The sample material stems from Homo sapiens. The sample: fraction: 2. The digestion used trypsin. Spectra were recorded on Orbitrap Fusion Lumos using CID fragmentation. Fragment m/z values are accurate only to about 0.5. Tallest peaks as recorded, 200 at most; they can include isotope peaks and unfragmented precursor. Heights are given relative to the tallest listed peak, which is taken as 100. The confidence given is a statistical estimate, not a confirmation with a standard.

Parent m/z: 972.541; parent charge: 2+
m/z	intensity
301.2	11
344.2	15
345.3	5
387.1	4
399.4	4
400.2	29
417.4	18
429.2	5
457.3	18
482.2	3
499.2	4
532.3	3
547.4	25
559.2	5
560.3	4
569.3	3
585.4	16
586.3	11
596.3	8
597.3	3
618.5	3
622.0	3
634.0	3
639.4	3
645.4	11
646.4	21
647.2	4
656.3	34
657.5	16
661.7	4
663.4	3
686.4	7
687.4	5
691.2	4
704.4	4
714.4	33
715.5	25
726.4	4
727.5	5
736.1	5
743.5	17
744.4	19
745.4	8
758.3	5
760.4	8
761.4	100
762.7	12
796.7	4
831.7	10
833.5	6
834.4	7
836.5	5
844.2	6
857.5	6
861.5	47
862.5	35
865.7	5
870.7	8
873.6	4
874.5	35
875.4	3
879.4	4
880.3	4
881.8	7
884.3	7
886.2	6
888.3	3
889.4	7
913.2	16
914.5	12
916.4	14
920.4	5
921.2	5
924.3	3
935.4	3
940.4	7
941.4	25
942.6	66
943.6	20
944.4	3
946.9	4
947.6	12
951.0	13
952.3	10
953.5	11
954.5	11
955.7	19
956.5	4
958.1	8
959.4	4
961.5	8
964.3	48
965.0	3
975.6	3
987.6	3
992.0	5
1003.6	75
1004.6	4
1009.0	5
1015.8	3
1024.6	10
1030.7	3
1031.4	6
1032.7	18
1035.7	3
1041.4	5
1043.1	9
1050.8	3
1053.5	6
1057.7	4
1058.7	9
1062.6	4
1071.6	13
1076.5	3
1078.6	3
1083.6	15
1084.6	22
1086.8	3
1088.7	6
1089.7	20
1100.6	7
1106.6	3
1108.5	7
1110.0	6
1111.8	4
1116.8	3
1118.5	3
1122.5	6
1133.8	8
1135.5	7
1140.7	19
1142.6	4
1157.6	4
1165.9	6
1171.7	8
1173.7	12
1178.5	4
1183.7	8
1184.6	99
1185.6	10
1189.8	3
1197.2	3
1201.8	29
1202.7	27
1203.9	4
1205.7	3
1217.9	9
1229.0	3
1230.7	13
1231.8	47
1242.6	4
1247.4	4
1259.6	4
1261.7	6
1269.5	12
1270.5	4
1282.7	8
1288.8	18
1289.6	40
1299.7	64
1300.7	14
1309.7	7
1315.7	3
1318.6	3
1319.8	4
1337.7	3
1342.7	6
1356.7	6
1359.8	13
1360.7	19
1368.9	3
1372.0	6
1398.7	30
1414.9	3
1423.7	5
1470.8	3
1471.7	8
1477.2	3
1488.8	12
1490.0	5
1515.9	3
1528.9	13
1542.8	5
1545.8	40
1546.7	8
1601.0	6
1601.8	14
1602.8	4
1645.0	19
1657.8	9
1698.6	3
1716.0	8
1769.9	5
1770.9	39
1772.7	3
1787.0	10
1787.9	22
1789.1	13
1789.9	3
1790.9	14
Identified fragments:
ion	m/z
y5	559.2
y6 +P	656.3
y7 +S	743.5
y11	1083.6
y12 +F	1230.7
y13 +E	1359.8
y14++ +Q	744.4
y15 +L	1601.0
b1 +(tmt)-N	344.2
b2 +L	457.3
b3 +Q	585.4
b4 +E	714.4
b5 +F	861.5
b8 +LGG	1088.7
b9 +L	1201.8
b10 +S	1288.8
b15	1769.9
y7-NH3	726.4
y10-NH3	953.5
y13-NH3	1342.7
y14-NH3	1470.8
b8-NH3	1071.6
b9-H2O	1183.7
b9-NH3	1184.6
a4	686.4
a5	833.5
a7	1003.6
b9-NH3 iso1	1185.6
b9 iso1	1202.7
Top hit: (tmt)-NLQEFLGGLSPGVLDR
ID confidence: firm, 99%
Modifications: a TMT 6/10/11-plex tag on the N-terminus
Molecular formula: C84[13C]4H143N22[15N]O26
Bonds covered: 10 of 15
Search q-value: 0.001
Protein match: General transcription factor IIH subunit 4 (GTF2H4, Q92759)
Protein positions: 18-33
Species: Homo sapiens
Measured neutral mass: 1943.067 Da
Order taken from the database: L6-G8, G12-D15